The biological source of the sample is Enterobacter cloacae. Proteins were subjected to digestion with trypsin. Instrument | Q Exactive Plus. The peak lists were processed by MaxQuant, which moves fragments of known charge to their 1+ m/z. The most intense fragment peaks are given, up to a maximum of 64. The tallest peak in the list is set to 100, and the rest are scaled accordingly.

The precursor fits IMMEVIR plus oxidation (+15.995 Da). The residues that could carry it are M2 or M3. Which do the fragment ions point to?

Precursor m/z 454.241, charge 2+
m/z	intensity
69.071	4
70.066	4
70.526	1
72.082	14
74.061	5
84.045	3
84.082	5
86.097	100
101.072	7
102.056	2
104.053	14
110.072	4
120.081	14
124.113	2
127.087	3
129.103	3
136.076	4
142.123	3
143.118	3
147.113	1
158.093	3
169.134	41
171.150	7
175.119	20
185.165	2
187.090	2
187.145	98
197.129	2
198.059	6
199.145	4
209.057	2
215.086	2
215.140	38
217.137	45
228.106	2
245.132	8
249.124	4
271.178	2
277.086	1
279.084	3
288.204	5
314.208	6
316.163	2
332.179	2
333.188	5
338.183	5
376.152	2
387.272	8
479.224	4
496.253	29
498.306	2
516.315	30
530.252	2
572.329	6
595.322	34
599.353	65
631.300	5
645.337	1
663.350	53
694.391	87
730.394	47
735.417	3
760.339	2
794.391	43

The modification is assigned to M3: IMM[Oxidation]EVIR. Checked against b2 at 245.132, y5++ at 332.179 and y5 at 663.350: M3 fits, no fit for M2.

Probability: 99%
Peak labels: {"72.08": "immonium V", "84.05": "immonium E-H2O", "86.10": "immonium L/I", "102.06": "immonium E", "104.05": "immonium M", "158.09": "y1-NH3", "175.12": "y1", "217.14": "a2", "245.13": "b2", "271.18": "y2-NH3", "288.20": "y2", "332.18": "y5++", "376.15": "int. M[Oxidation]EV", "387.27": "y3", "498.31": "y4-H2O", "516.32": "y4", "599.35": "y5-CH4SO", "645.34": "y5-H2O", "663.35": "y5", "730.39": "y6-CH4SO", "794.39": "y6"}